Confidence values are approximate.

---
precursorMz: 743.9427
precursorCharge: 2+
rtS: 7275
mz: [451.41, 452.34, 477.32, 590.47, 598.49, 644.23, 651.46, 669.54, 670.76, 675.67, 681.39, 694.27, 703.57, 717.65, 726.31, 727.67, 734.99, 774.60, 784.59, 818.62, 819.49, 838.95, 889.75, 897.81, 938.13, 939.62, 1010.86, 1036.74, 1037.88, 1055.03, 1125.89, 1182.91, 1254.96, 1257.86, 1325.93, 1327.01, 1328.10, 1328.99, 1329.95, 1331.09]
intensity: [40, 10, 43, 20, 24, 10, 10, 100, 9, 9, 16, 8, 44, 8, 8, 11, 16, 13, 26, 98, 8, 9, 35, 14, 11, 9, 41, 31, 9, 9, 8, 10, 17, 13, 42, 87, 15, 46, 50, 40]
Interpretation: [+304.2071]-GDLLDAFK[+304.2071] (confidence 0.99)
Intensity explained: 56%; Backbone bonds with an ion: 7 of 7; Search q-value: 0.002; Measured neutral mass: 1485.871 Da; Residues the ladder does not order: none
Fragment matches: {"451.41": "y1", "452.34": "y1 iso1", "477.32": "b2", "590.47": "b3", "598.49": "y2", "651.46": "y3-H2O", "669.54": "y3", "703.57": "b4", "734.99": "precursor-H2O++", "784.59": "y4", "818.62": "b5", "819.49": "b5 iso1", "889.75": "b6", "897.81": "y5", "1010.86": "y6", "1036.74": "b7", "1037.88": "b7 iso1", "1125.89": "y7"}

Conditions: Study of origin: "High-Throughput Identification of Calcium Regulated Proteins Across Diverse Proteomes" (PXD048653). Source organism: Homo sapiens. Sample details: strain: HEK293T; material: cell lysate, soluble fraction after heating; treatment: thermal gradient 42-62 °C (PISA). Digestion of the proteins employed trypsin. MS2 spectra: CID, acquired on Orbitrap Eclipse. Expect fragment mass errors of up to 0.5 m/z.